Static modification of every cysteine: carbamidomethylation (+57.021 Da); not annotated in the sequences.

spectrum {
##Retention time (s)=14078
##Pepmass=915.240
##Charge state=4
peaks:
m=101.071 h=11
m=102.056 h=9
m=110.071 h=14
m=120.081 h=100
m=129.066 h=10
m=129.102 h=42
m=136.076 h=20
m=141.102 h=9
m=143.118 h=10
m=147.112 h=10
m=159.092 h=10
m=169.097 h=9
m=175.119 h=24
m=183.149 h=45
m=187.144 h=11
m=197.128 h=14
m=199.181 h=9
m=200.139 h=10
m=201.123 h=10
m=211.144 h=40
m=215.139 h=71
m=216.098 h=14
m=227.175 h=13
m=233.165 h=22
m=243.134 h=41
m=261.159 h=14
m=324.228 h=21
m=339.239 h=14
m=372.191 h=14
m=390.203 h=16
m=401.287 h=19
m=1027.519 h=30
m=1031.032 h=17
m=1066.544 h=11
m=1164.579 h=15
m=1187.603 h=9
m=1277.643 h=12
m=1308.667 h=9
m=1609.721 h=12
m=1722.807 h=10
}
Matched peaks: {"y1 +R": 175.119, "y3 +LL": 401.287, "y8": 1027.519, "y9 +H": 1164.579, "y10 +I": 1277.643, "y13 +CGD": 1609.721, "y14 +I": 1722.807, "y17++ +PLK": 1031.032, "y18++ +A": 1066.544, "y20++ +LE": 1187.603, "y22++ +LE": 1308.667, "b2 +EI": 243.134, "b3 +F": 390.203, "b3-H2O": 372.191, "a1": 102.056, "a2": 215.139, "internal-AP-CO": 141.102, "internal-AP": 169.097, "internal-PI-CO": 183.149, "internal-IL-CO": 199.181, "internal-LS": 201.123, "internal-PI": 211.144, "internal-SQ": 216.098, "internal-IL": 227.175, "internal-IF-CO": 233.165, "internal-IF": 261.159, "internal-PIL": 324.228, "internal-PLK": 339.239, "Imm-Q": 101.071, "Imm-H": 110.071, "Imm-F": 120.081, "Imm-Y": 136.076}
Best hit: EIFLSQPILLELEAPLKICGDIHGQYYDLLR selected as M+1 (0.85)
Formula: C169H266N40O48S
Calculated monoisotopic mass: 3655.9324 Da
Bond coverage: 13 of 30
Measured neutral mass: 3656.931 Da (M+1 peak)

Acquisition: This one is from Homo sapiens. Sample details: material: peripheral blood mononuclear cells; treatment: untreated control; extract: cytoplasmic proteins; method: LC-MS/MS, Q Exactive. Protease for the digest: trypsin. Fragmentation method: HCD.